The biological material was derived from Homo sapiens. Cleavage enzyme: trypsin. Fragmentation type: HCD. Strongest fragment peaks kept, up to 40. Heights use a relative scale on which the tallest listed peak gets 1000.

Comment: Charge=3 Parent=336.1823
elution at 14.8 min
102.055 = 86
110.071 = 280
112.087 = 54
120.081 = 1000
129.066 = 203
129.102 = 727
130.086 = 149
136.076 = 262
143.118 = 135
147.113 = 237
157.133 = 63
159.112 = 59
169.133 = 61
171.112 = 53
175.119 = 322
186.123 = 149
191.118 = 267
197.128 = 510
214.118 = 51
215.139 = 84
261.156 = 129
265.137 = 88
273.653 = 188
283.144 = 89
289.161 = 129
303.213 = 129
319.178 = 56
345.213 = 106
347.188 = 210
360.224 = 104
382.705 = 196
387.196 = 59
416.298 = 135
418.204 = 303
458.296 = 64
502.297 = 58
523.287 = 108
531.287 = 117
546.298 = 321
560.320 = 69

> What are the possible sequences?
EIAFKENR (prob. 0.99)

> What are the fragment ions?
a1: 102.06
imm(R-17): 112.09
imm(F): 120.08
y1: 175.12
a2: 215.14
y4-17(2+): 265.14
y4(2+): 273.65
y2: 289.16
y5(2+): 347.19
y6(2+): 382.71
y3: 418.20
y4: 546.30

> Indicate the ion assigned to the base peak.
The peak at m/z 120.081 belongs to imm(F), i.e. the immonium ion of phenylalanine.

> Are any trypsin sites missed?
Yes; the enzyme missed 1, after K5.

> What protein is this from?
Centrosomal protein of 135 kDa (CEP135, Q66GS9), residues 814 to 821.

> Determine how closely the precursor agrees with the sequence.
The m/z calculates to 336.1821, so the error is +0.7 ppm.